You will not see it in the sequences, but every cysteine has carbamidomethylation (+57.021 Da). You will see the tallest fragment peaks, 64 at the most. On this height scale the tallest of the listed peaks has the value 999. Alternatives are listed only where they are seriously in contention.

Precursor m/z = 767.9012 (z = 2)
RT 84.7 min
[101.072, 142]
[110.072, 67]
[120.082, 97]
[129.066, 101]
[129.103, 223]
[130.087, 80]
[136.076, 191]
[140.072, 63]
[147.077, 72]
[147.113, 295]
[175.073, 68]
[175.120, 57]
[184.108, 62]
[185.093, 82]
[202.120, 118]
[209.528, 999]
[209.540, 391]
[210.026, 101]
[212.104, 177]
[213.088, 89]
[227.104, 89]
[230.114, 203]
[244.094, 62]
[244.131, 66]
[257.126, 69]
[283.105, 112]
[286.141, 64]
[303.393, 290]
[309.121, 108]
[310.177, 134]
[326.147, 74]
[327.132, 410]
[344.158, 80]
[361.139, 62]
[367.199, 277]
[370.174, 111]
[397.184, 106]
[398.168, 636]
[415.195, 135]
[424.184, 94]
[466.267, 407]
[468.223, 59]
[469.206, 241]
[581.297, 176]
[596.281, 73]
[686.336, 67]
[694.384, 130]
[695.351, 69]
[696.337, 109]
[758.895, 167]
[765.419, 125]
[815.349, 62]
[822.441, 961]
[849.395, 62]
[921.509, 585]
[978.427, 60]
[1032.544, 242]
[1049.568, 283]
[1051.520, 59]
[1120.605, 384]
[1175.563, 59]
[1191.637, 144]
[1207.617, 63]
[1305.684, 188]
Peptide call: QTNAAQVGALDVGYK
Certainty: almost certain
Alternative assignments: n/a
Elemental formula: C66H107N19O23
Theoretical neutral mass: 1533.7787 Da
Precursor error: +5.9 ppm
Explained intensity: 70%
Cleavages seen: 13 of 14
Precursor neutral mass: 1533.788 Da
Peptide ends: one end was not made by the enzyme
Residues the ladder does not order: Q1-T2
What each peak is:
[101.072, 142] <a1>
[110.072, 67] <?>
[120.082, 97] <?>
[129.066, 101] <int(GA)>
[129.103, 223] <y1-H2O>
[130.087, 80] <y1-NH3>
[136.076, 191] <imm. Y>
[140.072, 63] <?>
[147.077, 72] <?>
[147.113, 295] <y1>
[175.073, 68] <?>
[175.120, 57] <?>
[184.108, 62] <?>
[185.093, 82] <?>
[202.120, 118] <a2>
[209.528, 999] <?>
[209.540, 391] <?>
[210.026, 101] <?>
[212.104, 177] <b2-H2O>
[213.088, 89] <b2-NH3>
[227.104, 89] <?>
[230.114, 203] <b2>
[244.094, 62] <?>
[244.131, 66] <?>
[257.126, 69] <int(NAA)>
[283.105, 112] <?>
[286.141, 64] <?>
[303.393, 290] <?>
[309.121, 108] <?>
[310.177, 134] <y2>
[326.147, 74] <b3-H2O>
[327.132, 410] <b3-NH3>
[344.158, 80] <b3>
[361.139, 62] <?>
[367.199, 277] <y3>
[370.174, 111] <?>
[397.184, 106] <b4-H2O>
[398.168, 636] <b4-NH3>
[415.195, 135] <b4>
[424.184, 94] <?>
[466.267, 407] <y4>
[468.223, 59] <b5-H2O>
[469.206, 241] <b5-NH3>
[581.297, 176] <y5>
[596.281, 73] <b6-H2O>
[686.336, 67] <?>
[694.384, 130] <y6>
[695.351, 69] <b7-H2O>
[696.337, 109] <b7-NH3>
[758.895, 167] <parent-H2O++>
[765.419, 125] <y7>
[815.349, 62] <?>
[822.441, 961] <y8>
[849.395, 62] <?>
[921.509, 585] <y9>
[978.427, 60] <?>
[1032.544, 242] <y10-NH3>
[1049.568, 283] <y10>
[1051.520, 59] <b11-H2O>
[1120.605, 384] <y11>
[1175.563, 59] <?>
[1191.637, 144] <y12>
[1207.617, 63] <b13-H2O>
[1305.684, 188] <y13>

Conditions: Taxon: Drosophila melanogaster. Digestion was done with trypsin. Fragmentation | HCD.